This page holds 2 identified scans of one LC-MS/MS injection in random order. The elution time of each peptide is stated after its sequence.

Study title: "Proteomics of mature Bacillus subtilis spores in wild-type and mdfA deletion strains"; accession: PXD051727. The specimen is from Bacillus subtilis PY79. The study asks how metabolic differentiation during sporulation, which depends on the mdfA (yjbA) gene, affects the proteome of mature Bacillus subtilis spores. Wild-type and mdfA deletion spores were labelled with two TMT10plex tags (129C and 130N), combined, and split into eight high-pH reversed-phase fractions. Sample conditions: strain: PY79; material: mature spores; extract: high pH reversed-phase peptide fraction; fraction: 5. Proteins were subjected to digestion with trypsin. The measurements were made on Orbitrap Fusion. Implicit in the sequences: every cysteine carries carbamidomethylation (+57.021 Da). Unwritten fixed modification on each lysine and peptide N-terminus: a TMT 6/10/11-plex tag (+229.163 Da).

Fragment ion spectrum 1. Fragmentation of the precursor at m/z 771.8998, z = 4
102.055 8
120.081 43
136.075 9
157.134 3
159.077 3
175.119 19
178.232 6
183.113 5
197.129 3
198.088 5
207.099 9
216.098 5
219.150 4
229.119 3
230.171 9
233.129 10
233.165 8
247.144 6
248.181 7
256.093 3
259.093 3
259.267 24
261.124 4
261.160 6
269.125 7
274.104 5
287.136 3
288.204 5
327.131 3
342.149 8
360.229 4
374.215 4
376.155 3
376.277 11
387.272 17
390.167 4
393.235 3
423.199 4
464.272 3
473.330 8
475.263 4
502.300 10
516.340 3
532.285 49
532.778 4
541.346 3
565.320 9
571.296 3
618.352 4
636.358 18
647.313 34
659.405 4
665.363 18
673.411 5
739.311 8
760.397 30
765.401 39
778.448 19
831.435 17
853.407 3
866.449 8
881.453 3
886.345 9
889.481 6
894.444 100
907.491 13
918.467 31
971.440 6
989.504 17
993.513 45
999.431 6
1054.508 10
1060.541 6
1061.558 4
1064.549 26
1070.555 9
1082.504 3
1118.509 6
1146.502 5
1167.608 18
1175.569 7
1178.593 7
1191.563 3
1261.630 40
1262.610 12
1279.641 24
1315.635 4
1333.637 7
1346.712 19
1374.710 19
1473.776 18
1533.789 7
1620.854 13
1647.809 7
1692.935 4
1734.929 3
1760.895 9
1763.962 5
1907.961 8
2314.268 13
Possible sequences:
1) YATAEEVANTIVFLASDAASAIN[Deamidated]GTAQR (confident, 99%)
Labelled peaks: 102.055 = E immonium; 120.081 = F immonium; 136.075 = Y immonium; 159.077 = int(AS); 175.119 = y1; 198.088 = int(NT-18); 216.098 = int(NT); 219.150 = int(VF-28); 229.119 = int(EV); 230.171 = cleaved tag; 233.165 = int(FL-28); 247.144 = int(VF); 256.093 = int(ASD-18); 259.093 = int(EE); 261.160 = int(FL); 269.125 = int(ANT-18); 274.104 = int(ASD); 287.136 = int(ANT); 360.229 = int(IVF); 374.215 = y3; 393.235 = b1; 464.272 = b2; 475.263 = y4; 532.285 = y5; 565.320 = b3; 618.352 = b4-18; 636.358 = b4; 647.313 = y6; 760.397 = y7; 765.401 = b5; 831.435 = y8; 866.449 = a6; 894.444 = b6; 918.467 = y9; 989.504 = y10; 993.513 = b7; 1060.541 = y11; 1064.549 = b8; 1175.569 = y12; 1178.593 = b9; 1261.630 = b10-18; 1262.610 = y13; 1279.641 = b10; 1315.635 = y14-18; 1333.637 = y14; 1374.710 = b11-18; 1473.776 = b12-18; 1620.854 = b13-18; 1734.929 = b14-17
Elution time: 114.0 minutes

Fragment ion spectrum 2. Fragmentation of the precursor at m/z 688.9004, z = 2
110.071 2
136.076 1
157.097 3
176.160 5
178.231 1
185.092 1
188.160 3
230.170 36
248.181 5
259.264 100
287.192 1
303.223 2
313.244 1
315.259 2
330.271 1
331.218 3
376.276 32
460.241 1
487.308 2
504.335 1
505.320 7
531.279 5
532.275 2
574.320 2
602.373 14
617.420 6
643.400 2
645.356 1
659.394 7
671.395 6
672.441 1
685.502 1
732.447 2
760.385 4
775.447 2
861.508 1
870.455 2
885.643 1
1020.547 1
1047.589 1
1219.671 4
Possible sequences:
1) TWGAN[Deamidated]LQK (confident, 99%)
Labelled peaks: 230.170 = cleaved tag; 303.223 = a1; 331.218 = b1; 376.276 = y1; 487.308 = y2-17; 504.335 = y2; 574.320 = b3; 617.420 = y3; 645.356 = b4; 732.447 = y4; 760.385 = b5
Elution time: 50.2 minutes